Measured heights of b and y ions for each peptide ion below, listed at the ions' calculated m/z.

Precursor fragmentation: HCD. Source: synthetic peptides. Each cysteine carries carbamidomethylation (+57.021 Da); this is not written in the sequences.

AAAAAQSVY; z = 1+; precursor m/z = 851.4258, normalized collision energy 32
[143.081]=220 b2 | [182.081]=100 y1 | [214.119]=729 b3 | [281.150]=50 y2 | [285.156]=999 b4
[356.193]=559 b5 | [484.251]=110 b6 | [496.240]=30 y4 | [571.283]=90 b7

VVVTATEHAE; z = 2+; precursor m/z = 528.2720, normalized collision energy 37
[148.060]=190 y1 | [199.144]=999 b2 | [219.098]=70 y2 | [298.213]=50 b3 | [329.146]=60 y6^2+
[356.156]=679 y3 | [485.199]=110 y4 | [586.247]=210 y5 | [657.284]=240 y6 | [758.332]=400 y7
[857.400]=380 y8 | [956.468]=60 y9

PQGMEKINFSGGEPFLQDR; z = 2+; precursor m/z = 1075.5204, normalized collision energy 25
[175.119]=400 y1 | [226.119]=160 b2 | [283.140]=140 b3 | [414.181]=150 b4 | [543.223]=200 b5
[671.318]=340 b6 | [775.410]=629 y6 | [784.402]=420 b7 | [898.445]=150 b8 | [962.965]=589 y17^2+
[1018.495]=470 y9 | [1045.514]=410 b9 | [1105.527]=400 y10 | [1132.546]=180 b10 | [1252.596]=260 y11
[1366.639]=999 y12 | [1375.631]=420 b13 | [1479.723]=490 y13 | [1607.818]=180 y14 | [1736.860]=160 y15
[1975.922]=180 b18

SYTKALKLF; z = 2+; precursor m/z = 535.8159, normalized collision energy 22
[166.086]=511 y1 | [251.103]=372 b2 | [279.170]=534 y2 | [352.150]=139 b3 | [360.244]=46 y6^2+
[396.734]=23 b7^2+ | [407.265]=139 y3 | [410.768]=534 y7^2+ | [453.276]=999 b8^2+ | [480.245]=46 b4
[492.300]=93 y8^2+ | [520.349]=116 y4 | [551.282]=139 b5 | [591.386]=256 y5 | [664.366]=627 b6
[719.481]=232 y6 | [792.461]=465 b7 | [820.529]=488 y7 | [905.545]=302 b8

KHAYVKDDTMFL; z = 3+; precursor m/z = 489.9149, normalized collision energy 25
[132.102]=559 y1 | [266.161]=50 b2 | [279.170]=330 y2 | [337.198]=60 b3 | [479.243]=20 b8^2+
[500.262]=50 b4 | [529.767]=130 b9^2+ | [595.287]=999 b10^2+ | [599.330]=180 b5 | [668.821]=659 b11^2+
[670.321]=10 y11^2+ | [727.425]=10 b6 | [957.479]=20 b8

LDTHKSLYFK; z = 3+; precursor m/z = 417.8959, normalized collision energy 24
[147.113]=70 y1 | [229.118]=90 b2 | [294.181]=70 y2 | [298.164]=10 b5^2+ | [341.680]=10 b6^2+
[393.231]=30 y6^2+ | [457.245]=60 y3 | [461.761]=160 y7^2+ | [479.753]=20 b8^2+ | [512.285]=420 y8^2+
[553.287]=20 b9^2+ | [569.798]=999 y9^2+ | [595.320]=10 b5 | [657.361]=100 y5 | [682.352]=10 b6
[785.456]=100 y6 | [922.515]=10 y7

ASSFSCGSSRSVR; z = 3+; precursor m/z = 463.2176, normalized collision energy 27
[159.076]=110 b2 | [175.119]=40 y1 | [374.707]=40 y7^2+ | [454.722]=120 y8^2+ | [498.238]=559 y9^2+
[571.772]=420 y10^2+ | [615.288]=999 y11^2+ | [658.804]=300 y12^2+

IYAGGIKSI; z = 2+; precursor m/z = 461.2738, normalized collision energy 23
[132.102]=20 y1 | [219.134]=50 y2 | [277.155]=480 b2 | [323.200]=10 y7^2+ | [347.229]=60 y3
[348.192]=80 b3 | [395.727]=10 b8^2+ | [404.732]=60 y8^2+ | [462.235]=20 b5 | [517.334]=40 y5
[574.356]=220 y6 | [645.393]=999 y7 | [703.414]=20 b7 | [790.446]=30 b8 | [808.456]=220 y8

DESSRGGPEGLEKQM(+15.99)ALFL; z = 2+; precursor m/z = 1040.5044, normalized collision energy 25
[279.170]=50 y2 | [575.242]=130 b5 | [610.327]=50 y5 | [632.263]=50 b6 | [689.285]=160 b7
[735.845]=100 b14^2+ | [738.385]=80 y6 | [809.362]=240 b15^2+ | [844.881]=380 b16^2+ | [866.480]=120 y7
[901.423]=919 b17^2+ | [915.380]=350 b9 | [918.470]=240 y17^2+ | [972.402]=80 b10 | [974.957]=999 b18^2+
[982.991]=470 y18^2+ | [995.523]=70 y8 | [1085.486]=290 b11 | [1165.629]=120 y10 | [1214.528]=280 b12
[1342.623]=100 b13 | [1470.682]=30 b14

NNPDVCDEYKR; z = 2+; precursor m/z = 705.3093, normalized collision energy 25
[175.119]=40 y1 | [229.093]=210 b2 | [326.146]=10 b3 | [441.173]=30 b4 | [466.277]=20 y3
[485.227]=40 y7^2+ | [540.241]=20 b5 | [591.266]=999 y9^2+ | [595.320]=40 y4 | [648.288]=110 y10^2+
[710.347]=30 y5 | [870.377]=130 y6 | [969.446]=80 y7 | [1084.473]=40 y8 | [1181.526]=410 y9

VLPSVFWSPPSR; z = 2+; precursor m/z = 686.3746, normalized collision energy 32
[175.119]=30 y1 | [213.160]=150 b2 | [359.204]=40 y3 | [397.245]=20 b4 | [438.722]=20 y7^2+
[456.257]=569 y4 | [496.313]=10 b5 | [543.289]=619 y5 | [580.298]=480 y10^2+ | [636.840]=30 y11^2+
[729.368]=799 y6 | [876.436]=999 y7 | [975.505]=300 y8 | [1062.537]=330 y9 | [1159.589]=729 y10

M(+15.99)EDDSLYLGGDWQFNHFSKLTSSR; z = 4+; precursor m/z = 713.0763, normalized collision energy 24
[277.085]=82 b2 | [392.112]=41 b3 | [450.231]=41 y4 | [507.139]=61 b4 | [546.611]=82 y13^3+
[563.315]=41 y5 | [584.953]=41 y14^3+ | [588.810]=41 y10^2+ | [594.171]=61 b5 | [603.960]=122 y15^3+
[622.968]=347 y16^3+ | [660.662]=428 y17^3+ | [662.344]=122 y11^2+ | [707.255]=285 b6 | [715.017]=204 y18^3+
[726.373]=143 y12^2+ | [752.711]=41 y19^3+ | [781.722]=20 y20^3+ | [819.413]=184 y13^2+ | [820.064]=20 y21^3+
[858.407]=82 y22^3+ | [870.319]=326 b7 | [876.926]=82 y14^2+ | [905.437]=245 y15^2+ | [933.948]=999 y16^2+
[983.403]=20 b8 | [990.490]=245 y17^2+ | [1072.021]=61 y18^2+

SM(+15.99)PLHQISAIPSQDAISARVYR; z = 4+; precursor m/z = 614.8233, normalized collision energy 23
[235.075]=80 b2 | [454.909]=260 y12^3+ | [455.726]=20 b8^2+ | [491.245]=100 b9^2+ | [547.787]=80 b10^2+
[633.333]=40 y11^2+ | [671.361]=40 y18^3+ | [681.860]=999 y12^2+ | [738.402]=40 y13^2+ | [741.406]=340 y20^3+
[773.920]=40 y14^2+ | [817.436]=100 y15^2+ | [981.482]=120 b9 | [1094.566]=80 b10

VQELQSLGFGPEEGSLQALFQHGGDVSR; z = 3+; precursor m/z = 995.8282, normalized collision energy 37
[175.119]=180 y1 | [228.134]=999 b2 | [262.151]=140 y2 | [357.177]=889 b3 | [361.219]=579 y3
[364.178]=40 y7^2+ | [470.261]=140 b4 | [476.246]=60 y4 | [501.741]=30 y9^2+ | [533.268]=160 y5
[558.283]=30 y10^2+ | [590.289]=799 y6 | [593.802]=30 y11^2+ | [598.320]=30 b5 | [685.352]=30 b6
[714.373]=30 y13^2+ | [727.348]=749 y7 | [757.889]=30 y14^2+ | [786.400]=70 y15^2+ | [850.921]=50 y16^2+
[855.407]=410 y8 | [963.969]=100 y18^2+ | [992.480]=150 y19^2+ | [1002.475]=639 y9 | [1094.525]=90 y21^2+
[1115.559]=380 y10 | [1151.067]=30 y22^2+ | [1186.596]=490 y11 | [1194.583]=20 y23^2+ | [1258.612]=10 y24^2+
[1314.655]=220 y12 | [1427.739]=120 y13 | [1514.771]=100 y14 | [1571.792]=200 y15 | [1700.835]=70 y16
[1829.878]=20 y17 | [1926.930]=40 y18 | [1983.952]=30 y19